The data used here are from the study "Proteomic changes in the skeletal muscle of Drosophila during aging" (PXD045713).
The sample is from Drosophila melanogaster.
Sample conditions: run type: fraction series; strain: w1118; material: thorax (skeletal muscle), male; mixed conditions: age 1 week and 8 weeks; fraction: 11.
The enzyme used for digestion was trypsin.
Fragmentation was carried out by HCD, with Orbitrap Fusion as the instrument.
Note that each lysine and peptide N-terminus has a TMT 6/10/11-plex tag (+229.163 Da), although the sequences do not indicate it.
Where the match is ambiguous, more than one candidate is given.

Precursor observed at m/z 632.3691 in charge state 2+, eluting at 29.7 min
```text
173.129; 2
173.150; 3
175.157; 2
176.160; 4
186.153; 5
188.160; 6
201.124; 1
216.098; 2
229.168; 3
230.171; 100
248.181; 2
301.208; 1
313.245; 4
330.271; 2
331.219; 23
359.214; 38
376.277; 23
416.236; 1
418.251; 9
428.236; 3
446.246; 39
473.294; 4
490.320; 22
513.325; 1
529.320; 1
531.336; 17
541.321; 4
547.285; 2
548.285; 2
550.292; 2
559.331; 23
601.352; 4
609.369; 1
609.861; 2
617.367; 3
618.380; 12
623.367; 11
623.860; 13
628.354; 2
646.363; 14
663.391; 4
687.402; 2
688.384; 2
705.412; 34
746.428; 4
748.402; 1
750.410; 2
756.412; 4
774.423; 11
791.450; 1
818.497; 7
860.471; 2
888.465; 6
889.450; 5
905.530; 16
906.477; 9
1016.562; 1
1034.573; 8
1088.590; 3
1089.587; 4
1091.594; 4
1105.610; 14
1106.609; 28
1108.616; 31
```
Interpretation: ESISQNK
ID confidence: 99%
Elemental formula: C48[13C]8H96N12[15N]2O18; Error: +0.0 ppm; Bond coverage: 6 of 6; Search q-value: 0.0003; Precursor neutral mass: 1262.724 Da
Fragment matches:
m/z 173.129: int SI-CO
m/z 201.124: int SI
m/z 216.098: int SQ
m/z 230.171: tag ion
m/z 331.219: a1
m/z 359.214: b1
m/z 376.277: y1
m/z 418.251: a2
m/z 428.236: b2-H2O
m/z 446.246: b2
m/z 473.294: y2-NH3
m/z 490.320: y2
m/z 531.336: a3
m/z 541.321: b3-H2O
m/z 559.331: b3
m/z 601.352: y3-NH3
m/z 618.380: y3
m/z 623.367: p-H2O++
m/z 623.860: p-NH3++
m/z 628.354: b4-H2O
m/z 646.363: b4
m/z 687.402: y4-H2O
m/z 688.384: y4-NH3
m/z 705.412: y4
m/z 746.428: a5
m/z 756.412: b5-H2O
m/z 774.423: b5
m/z 818.497: y5
m/z 860.471: a6
m/z 888.465: b6
m/z 905.530: y6